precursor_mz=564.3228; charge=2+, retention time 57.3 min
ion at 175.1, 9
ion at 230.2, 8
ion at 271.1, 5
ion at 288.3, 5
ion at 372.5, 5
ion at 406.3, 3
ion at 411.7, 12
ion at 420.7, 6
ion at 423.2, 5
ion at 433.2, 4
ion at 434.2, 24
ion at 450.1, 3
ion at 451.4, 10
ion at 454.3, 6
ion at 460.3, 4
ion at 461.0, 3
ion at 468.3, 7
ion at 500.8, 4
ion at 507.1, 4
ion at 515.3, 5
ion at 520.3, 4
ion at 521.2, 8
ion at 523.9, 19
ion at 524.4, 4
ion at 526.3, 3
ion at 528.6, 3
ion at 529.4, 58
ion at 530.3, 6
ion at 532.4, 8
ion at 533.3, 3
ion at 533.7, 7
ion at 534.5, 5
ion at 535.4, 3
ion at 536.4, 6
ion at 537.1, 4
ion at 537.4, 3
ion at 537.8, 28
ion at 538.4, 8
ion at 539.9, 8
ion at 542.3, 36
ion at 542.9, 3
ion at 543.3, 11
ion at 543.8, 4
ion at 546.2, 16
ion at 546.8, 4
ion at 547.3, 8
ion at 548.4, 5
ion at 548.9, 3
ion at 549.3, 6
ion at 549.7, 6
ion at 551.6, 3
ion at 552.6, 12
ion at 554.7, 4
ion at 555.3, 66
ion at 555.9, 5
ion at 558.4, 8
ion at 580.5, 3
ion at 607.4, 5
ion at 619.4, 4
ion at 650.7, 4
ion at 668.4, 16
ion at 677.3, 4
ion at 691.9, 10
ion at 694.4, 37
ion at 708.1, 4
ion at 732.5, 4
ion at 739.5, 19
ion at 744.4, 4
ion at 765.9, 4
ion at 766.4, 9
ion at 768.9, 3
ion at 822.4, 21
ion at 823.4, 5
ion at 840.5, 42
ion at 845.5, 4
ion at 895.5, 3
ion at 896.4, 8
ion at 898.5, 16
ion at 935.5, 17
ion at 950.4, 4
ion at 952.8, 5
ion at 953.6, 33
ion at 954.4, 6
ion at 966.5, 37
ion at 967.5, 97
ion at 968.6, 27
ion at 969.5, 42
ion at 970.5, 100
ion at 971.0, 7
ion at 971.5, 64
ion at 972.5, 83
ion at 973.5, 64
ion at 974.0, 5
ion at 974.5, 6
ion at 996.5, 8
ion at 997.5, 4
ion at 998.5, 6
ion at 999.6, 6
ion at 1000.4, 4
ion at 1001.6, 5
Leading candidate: [TMTpro]-ESFATIR (98%)
Mods: a TMTpro tag on the N-terminus
Calculated monoisotopic mass: 1126.6307 Da
Matched intensity: 21%
Bonds covered: 6 of 6
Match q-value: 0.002
Source protein: Cobalt-precorrin-8x methylmutase (KY5_6083, A0A291QHB7)
Organism: Streptomyces formicae
Observed mass: 1126.631 Da
Peak labels:
* 175.1 = y1 +R
* 288.3 = y2 +I
* 460.3 = y4 +AT
* 607.4 = y5 +F
* 694.4 = y6 +S
* 434.2 = b1 +[TMTpro]-E
* 668.4 = b3 +SF
* 739.5 = b4 +A
* 840.5 = b5 +T
* 953.6 = b6 +I
* 935.5 = b6-H2O
* 406.3 = a1
* 555.3 = prec-H2O^2
* 954.4 = b6 M+1

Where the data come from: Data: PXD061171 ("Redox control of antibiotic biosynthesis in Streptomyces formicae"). The analysed material came from Streptomyces formicae. Experimental condition: material: whole-cell biomass; medium: SFM agar; time: 5 days growth. The peptides come from proteins digested with trypsin. Acquisition: CID on Orbitrap Eclipse. MS2 resolution: low (0.5 m/z tolerance).